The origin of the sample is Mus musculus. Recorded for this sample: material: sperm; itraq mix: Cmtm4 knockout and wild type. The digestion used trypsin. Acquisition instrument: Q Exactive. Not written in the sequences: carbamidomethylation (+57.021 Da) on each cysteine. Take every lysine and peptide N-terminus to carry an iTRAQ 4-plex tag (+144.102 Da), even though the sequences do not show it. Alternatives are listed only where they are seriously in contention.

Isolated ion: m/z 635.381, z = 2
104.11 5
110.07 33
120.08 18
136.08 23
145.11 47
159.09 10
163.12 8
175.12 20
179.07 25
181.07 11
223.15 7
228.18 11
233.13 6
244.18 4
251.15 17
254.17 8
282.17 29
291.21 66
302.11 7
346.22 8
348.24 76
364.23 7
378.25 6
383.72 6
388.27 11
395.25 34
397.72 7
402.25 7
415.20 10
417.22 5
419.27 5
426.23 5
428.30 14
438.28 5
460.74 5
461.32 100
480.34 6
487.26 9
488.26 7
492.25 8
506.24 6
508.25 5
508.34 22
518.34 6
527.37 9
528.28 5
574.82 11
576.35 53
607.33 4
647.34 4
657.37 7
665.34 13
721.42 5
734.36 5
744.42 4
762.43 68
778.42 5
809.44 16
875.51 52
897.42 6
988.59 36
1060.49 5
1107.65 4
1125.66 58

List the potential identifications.
HLLWDLGK (99%)

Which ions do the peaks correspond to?
imm H = 110.07 | tag ion = 145.11 | imm W = 159.09 | a1 = 254.17 | b1 = 282.17 | y1 = 291.21 | internal-WD = 302.11 | y2 = 348.24 | b2 = 395.25 | internal-LWD = 415.20 | y3 = 461.32 | a3 = 480.34 | b3 = 508.34 | internal-LLWD = 528.28 | y4 = 576.35 | y5-H2O = 744.42 | y5 = 762.43 | b5 = 809.44 | y6 = 875.51 | y7 = 988.59